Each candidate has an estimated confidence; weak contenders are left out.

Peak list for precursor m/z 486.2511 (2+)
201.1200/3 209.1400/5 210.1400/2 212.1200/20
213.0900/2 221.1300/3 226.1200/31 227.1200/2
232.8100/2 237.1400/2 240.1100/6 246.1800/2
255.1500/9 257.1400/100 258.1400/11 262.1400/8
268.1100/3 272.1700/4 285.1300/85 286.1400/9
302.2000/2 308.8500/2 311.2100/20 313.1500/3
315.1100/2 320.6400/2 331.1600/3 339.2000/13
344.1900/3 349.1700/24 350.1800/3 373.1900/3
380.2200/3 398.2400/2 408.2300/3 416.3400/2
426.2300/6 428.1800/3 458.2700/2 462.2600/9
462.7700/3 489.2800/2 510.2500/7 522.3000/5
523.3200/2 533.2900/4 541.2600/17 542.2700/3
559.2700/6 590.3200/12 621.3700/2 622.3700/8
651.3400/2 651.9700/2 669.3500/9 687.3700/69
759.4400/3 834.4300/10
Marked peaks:
262.1400,y2+
349.1700,y3+
462.2600,y4+
533.2900,y5+
590.3200,y6+
687.3700,y7+
344.1900,y7++
834.4300,y8+
285.1300,b2+
510.2500,b5+
331.1600,y3-H2O+
258.1400,y5-H2O++
669.3500,y7-H2O+
257.1400,a2+
226.1200,int. PGA
373.1900,int. FPGA
541.2600,int. PGAISD
ID: HFPGAISDK
Estimated confidence: 0.99
Elemental formula: C44H66N12O13; Explained intensity: 69%; Cleavages seen: 7 of 8; Protein match: D-beta-hydroxybutyrate dehydrogenase, mitochondrial (Bdh1, P29147); Location: 331-339; Species: Rattus norvegicus; Residues whose order the peaks leave open: D8-K9

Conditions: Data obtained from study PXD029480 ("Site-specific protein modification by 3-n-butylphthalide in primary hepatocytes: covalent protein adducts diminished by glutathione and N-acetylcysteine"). The biological source of the sample is Rattus norvegicus. Protein cleavage by trypsin. These spectra were measured on Q Exactive HF-X.